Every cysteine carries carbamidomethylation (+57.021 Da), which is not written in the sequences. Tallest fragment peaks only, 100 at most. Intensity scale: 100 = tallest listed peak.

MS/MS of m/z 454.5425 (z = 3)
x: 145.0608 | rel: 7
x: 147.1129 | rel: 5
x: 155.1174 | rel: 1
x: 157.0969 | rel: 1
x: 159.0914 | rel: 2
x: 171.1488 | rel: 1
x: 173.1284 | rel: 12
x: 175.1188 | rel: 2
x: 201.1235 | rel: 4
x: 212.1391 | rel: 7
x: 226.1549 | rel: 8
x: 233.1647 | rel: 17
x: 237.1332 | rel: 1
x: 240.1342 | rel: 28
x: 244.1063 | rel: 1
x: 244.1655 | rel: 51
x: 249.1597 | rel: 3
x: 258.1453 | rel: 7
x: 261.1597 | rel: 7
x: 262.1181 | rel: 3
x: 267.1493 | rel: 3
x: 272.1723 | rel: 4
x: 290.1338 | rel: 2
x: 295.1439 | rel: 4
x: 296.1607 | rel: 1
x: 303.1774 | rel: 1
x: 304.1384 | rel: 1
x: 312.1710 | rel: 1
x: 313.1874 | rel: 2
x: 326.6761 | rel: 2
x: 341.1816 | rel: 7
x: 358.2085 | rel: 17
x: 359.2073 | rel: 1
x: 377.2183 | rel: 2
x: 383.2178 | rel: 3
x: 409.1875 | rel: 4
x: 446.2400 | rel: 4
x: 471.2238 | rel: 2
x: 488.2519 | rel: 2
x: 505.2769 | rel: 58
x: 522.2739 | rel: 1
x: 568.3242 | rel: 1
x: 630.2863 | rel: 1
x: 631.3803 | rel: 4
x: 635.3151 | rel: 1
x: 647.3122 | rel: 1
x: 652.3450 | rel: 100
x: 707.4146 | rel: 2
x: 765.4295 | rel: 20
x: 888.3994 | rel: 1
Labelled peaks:
  147.1129 y1
  244.1655 y2
  409.1875 y6 2+
  888.3994 y7
  226.1549 y2-H2O
  290.1338 a2
  159.0914 W immonium
Candidates, best first:
1. MWGVAEFHCPK (highly likely, 90%)
Formula: C62H88N16O15S2; Mass error: +0.0 ppm; From protein: Shiftless antiviral inhibitor of ribosomal frameshifting protein homolog (SHFL, Q32L09); Observed mass: 1360.606 Da; Residues whose order the peaks leave open: M1-V4, E6-C9
Probably mixed in: GSLFFNPK, charge 2, m/z 455.25; its peaks: b2 145.0608, b3 258.1453, y3 358.2085, y4 505.2769, y5 652.3450, y6 765.4295

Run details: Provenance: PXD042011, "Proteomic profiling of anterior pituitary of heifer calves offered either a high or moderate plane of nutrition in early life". In terms of species, the sample is from Bos taurus. Conditions of this sample: material: anterior pituitary; time: 21 weeks of age. The enzyme used for digestion was trypsin. For these measurements the instrument was Q Exactive HF and fragmentation was done by HCD.